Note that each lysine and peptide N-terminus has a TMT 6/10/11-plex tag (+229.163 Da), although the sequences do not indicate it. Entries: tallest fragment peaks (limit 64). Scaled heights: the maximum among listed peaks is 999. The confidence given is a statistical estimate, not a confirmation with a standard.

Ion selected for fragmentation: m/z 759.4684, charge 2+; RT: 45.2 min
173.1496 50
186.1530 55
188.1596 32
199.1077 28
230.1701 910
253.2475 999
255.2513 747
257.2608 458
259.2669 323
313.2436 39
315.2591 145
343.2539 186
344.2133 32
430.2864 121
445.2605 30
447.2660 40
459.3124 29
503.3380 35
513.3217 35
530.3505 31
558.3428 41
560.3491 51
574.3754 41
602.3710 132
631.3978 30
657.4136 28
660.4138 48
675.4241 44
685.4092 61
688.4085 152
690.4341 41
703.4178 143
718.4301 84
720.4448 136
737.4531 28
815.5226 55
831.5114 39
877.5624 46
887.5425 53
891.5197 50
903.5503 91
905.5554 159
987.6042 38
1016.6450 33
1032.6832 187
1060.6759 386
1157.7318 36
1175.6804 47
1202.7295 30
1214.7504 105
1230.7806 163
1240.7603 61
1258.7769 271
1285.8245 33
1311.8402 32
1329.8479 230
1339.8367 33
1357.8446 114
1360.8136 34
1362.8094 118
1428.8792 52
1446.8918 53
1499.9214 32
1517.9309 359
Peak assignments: y6+ = 815.5226, y8+ = 987.6042, y10+ = 1175.6804, b1+ = 343.2539, b2+ = 430.2864, b4+ = 602.3710, b5+ = 703.4178, b6+ = 1060.6759, b7+ = 1157.7318, b8+ = 1258.7769, b9+ = 1357.8446, b10+ = 1428.8792, b3-H2O+ = 513.3217, b5-H2O+ = 685.4092, b8-H2O+ = 1240.7603, b9-H2O+ = 1339.8367, a1+ = 315.2591, a3+ = 503.3380, a4+ = 574.3754, a5+ = 675.4241, a6+ = 1032.6832, a8+ = 1230.7806, a9+ = 1329.8479, prec+ = 1517.9309, int(ATK) = 530.3505, int(TATK) = 631.3978, int(TKPT) = 657.4136, tag ion = 230.1701
Interpretation: LSTATKPTVAA
How sure: near certain, 99%
Alternative assignments: none
Elemental formula: C62[13C]8H122N14[15N]2O20
Precursor mass error: -0.5 ppm
Share of listed intensity explained: 48%
Cleavages seen: 10 of 10
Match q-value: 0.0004
Neutral mass: 1516.922 Da
Order taken from the database: none

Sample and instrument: The sample originates from Lathyrus oleraceus subsp. oleraceus. Sample details: material: seed protein isolate. The proteins underwent trypsin digestion. The instrument used was Q Exactive.